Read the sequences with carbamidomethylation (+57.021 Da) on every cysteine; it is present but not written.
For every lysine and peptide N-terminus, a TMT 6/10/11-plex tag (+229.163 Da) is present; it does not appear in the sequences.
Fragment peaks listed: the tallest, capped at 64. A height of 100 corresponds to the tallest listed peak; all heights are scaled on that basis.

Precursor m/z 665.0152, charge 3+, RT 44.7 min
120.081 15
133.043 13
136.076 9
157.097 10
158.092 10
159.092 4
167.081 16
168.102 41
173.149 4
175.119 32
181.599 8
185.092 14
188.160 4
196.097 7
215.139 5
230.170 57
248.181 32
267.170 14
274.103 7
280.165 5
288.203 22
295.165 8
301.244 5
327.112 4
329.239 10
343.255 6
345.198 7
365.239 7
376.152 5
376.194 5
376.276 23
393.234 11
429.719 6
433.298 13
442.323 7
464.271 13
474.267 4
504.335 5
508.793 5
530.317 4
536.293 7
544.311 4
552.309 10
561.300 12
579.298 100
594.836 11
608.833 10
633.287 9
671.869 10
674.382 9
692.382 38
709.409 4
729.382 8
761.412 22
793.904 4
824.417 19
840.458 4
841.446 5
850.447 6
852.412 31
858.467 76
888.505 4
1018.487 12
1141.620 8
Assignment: YADLCPSVPSLSGEIR (prob. 0.99)
Elemental formula: C84[13C]4H142N21[15N]O28S | Calculated mass: 1992.0189 Da | Matched intensity: 62% | Cleavages seen: 12 of 15 | Protein's organism: Rattus norvegicus | Precursor neutral mass: 1992.024 Da | Residues the ladder does not order: P6-V8, G13-E14
Explained peaks: b3 579.298, y8 858.467, tag ion 230.170, b4 692.382, y1 175.119, b5 852.412, y7 761.412, y2 288.203, a5 824.417, PS-H2O internal 167.081, PS internal 185.092, imm. C(cam) 133.043, b2 464.271, y5 561.300, b7-H2O 1018.487, b1 393.234, PS-CO internal 157.097, y1-NH3 158.092, imm. Y 136.076, y6 674.382, y11 1141.620, a1 365.239, SGE internal 274.103, y8-NH3 841.446, y4 474.267, y8-H2O 840.458

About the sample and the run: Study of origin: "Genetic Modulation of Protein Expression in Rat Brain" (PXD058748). The origin of the sample is Rattus norvegicus. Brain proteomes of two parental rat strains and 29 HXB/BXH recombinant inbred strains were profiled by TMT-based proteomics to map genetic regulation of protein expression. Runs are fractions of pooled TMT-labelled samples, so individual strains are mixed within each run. Recorded for this sample: material: whole brain. Proteins were cut into peptides with trypsin. Instrument used: Orbitrap Fusion. Fragmentation used: HCD.